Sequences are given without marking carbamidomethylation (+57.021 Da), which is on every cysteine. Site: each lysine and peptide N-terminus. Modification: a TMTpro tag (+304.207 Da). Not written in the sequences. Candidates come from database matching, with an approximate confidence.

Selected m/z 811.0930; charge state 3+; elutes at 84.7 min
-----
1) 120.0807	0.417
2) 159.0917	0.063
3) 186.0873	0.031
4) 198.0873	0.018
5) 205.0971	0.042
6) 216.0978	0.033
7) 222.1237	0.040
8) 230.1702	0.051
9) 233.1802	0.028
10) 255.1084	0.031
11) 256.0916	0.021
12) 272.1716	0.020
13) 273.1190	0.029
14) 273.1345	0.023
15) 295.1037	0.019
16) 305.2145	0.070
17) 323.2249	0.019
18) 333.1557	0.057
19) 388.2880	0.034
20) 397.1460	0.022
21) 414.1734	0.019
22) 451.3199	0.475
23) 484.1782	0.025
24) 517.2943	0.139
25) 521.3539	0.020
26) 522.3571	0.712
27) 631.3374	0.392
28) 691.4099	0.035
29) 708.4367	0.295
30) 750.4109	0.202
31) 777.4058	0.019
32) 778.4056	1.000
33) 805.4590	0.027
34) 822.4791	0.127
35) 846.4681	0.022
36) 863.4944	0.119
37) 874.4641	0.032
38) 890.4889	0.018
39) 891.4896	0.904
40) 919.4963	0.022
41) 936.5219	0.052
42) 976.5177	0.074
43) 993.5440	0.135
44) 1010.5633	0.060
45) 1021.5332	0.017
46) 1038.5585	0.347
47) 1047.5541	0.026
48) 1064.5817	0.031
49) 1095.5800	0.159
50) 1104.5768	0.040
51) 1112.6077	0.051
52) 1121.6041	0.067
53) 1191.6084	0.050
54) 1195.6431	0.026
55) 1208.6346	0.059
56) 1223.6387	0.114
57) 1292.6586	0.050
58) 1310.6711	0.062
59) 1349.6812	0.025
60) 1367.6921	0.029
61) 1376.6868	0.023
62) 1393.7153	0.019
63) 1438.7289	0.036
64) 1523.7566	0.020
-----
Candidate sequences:
1. PDNFIFGQSGAGNNWAK	confident, 99%
Monoisotopic mass: 2430.2577 Da
Share of listed intensity explained: 94%
From protein: Tubulin beta-3 chain (Tubb3, Q4QRB4)
Taxon: Rattus norvegicus
Precursor neutral mass: 2430.257 Da
Fragment annotation:
-----
1) 120.0807	0.417 = F immonium
2) 159.0917	0.063 = W immonium
3) 186.0873	0.031 = int(GQ)
4) 198.0873	0.018 = int(QS-H2O)
5) 205.0971	0.042 = int(FG)
6) 216.0978	0.033 = int(QS)
7) 222.1237	0.040 = n/a
8) 230.1702	0.051 = n/a
9) 233.1802	0.028 = n/a
10) 255.1084	0.031 = int(GQS-H2O)
11) 256.0916	0.021 = n/a
12) 272.1716	0.020 = n/a
13) 273.1190	0.029 = int(GQS)
14) 273.1345	0.023 = n/a
15) 295.1037	0.019 = n/a
16) 305.2145	0.070 = tag ion
17) 323.2249	0.019 = n/a
18) 333.1557	0.057 = int(FGQ)
19) 388.2880	0.034 = n/a
20) 397.1460	0.022 = n/a
21) 414.1734	0.019 = n/a
22) 451.3199	0.475 = y1+
23) 484.1782	0.025 = n/a
24) 517.2943	0.139 = b2+
25) 521.3539	0.020 = n/a
26) 522.3571	0.712 = y2+
27) 631.3374	0.392 = b3+
28) 691.4099	0.035 = y3-NH3+
29) 708.4367	0.295 = y3+
30) 750.4109	0.202 = a4+
31) 777.4058	0.019 = n/a
32) 778.4056	1.000 = b4+
33) 805.4590	0.027 = y4-NH3+
34) 822.4791	0.127 = y4+
35) 846.4681	0.022 = n/a
36) 863.4944	0.119 = a5+
37) 874.4641	0.032 = b5-NH3+
38) 890.4889	0.018 = n/a
39) 891.4896	0.904 = b5+
40) 919.4963	0.022 = y5-NH3+
41) 936.5219	0.052 = y5+
42) 976.5177	0.074 = y6-NH3+
43) 993.5440	0.135 = y6+
44) 1010.5633	0.060 = a6+
45) 1021.5332	0.017 = b6-NH3+
46) 1038.5585	0.347 = b6+
47) 1047.5541	0.026 = y7-NH3+
48) 1064.5817	0.031 = y7+
49) 1095.5800	0.159 = b7+
50) 1104.5768	0.040 = y8-NH3+
51) 1112.6077	0.051 = n/a
52) 1121.6041	0.067 = y8+
53) 1191.6084	0.050 = y9-NH3+
54) 1195.6431	0.026 = a8+
55) 1208.6346	0.059 = y9+
56) 1223.6387	0.114 = b8+
57) 1292.6586	0.050 = b9-H2O+
58) 1310.6711	0.062 = b9+
59) 1349.6812	0.025 = b10-H2O+
60) 1367.6921	0.029 = b10+
61) 1376.6868	0.023 = y11-NH3+
62) 1393.7153	0.019 = y11+
63) 1438.7289	0.036 = b11+
64) 1523.7566	0.020 = y12-NH3+
-----

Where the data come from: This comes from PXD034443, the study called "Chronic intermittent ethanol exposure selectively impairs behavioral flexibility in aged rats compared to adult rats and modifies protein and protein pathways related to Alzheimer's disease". Taxon: Rattus norvegicus. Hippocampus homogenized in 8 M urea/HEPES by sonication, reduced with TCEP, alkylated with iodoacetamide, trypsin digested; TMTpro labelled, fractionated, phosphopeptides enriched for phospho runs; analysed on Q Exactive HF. Experimental condition: material: hippocampus; time: young adult (8 weeks old at start); tmt mix: ethanol gavage and water gavage rats; fraction: 12. The digestion used trypsin. Instrument = Q Exactive HF.